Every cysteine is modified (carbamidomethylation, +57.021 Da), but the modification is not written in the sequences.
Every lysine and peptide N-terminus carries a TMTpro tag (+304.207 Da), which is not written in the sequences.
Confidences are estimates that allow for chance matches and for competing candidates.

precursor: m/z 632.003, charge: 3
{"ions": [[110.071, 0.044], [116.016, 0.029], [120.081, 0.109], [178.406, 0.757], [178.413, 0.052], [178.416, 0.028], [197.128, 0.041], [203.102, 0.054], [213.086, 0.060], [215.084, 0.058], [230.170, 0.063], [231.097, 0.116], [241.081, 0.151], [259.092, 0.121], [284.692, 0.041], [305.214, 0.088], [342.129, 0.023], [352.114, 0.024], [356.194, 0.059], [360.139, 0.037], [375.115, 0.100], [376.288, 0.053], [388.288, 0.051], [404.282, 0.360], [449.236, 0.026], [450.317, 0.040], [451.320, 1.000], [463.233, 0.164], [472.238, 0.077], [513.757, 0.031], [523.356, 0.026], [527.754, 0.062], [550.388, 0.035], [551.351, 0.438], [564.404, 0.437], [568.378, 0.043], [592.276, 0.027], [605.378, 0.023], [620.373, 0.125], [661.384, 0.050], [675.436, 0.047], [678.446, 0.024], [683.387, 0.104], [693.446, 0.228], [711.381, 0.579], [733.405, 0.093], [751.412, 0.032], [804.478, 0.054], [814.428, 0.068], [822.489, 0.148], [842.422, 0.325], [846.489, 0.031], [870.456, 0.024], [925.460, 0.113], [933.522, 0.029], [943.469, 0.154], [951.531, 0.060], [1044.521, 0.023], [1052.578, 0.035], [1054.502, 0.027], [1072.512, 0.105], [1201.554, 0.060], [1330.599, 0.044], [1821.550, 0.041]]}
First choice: VFCMTEEELK
Assignment confidence: 0.99
Mods: only the fixed ones
Formula: C71[13C]14H138N14[15N]4O25S2
Calculated monoisotopic mass: 1892.9873 Da
Share of listed intensity explained: 70%
Backbone bonds with an ion: 9 of 9
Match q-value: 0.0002
Precursor neutral mass: 1892.987 Da
Residues whose order the peaks leave open: none
Fragment assignments: 451.320 y1; 564.404 y2; 693.446 y3; 822.489 y4; 951.531 y5; 1052.578 y6; 404.282 b1; 551.351 b2; 711.381 b3; 842.422 b4; 943.469 b5; 1072.512 b6; 1201.554 b7; 1330.599 b8; 675.436 y3-H2O; 804.478 y4-H2O; 933.522 y5-H2O; 925.460 b5-H2O; 1054.502 b6-H2O; 376.288 a1; 523.356 a2; 683.387 a3; 814.428 a4; 1044.521 a6; 203.102 internal-TE-CO; 213.086 internal-TE-H2O; 231.097 internal-TE; 241.081 internal-EE-H2O; 259.092 internal-EE; 342.129 internal-TEE-H2O; 360.139 internal-TEE; 120.081 imm F; 305.214 intact tag

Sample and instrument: The specimen is from Homo sapiens. Proteins were digested with trypsin. How were the spectra acquired? On Orbitrap Fusion Lumos, using HCD.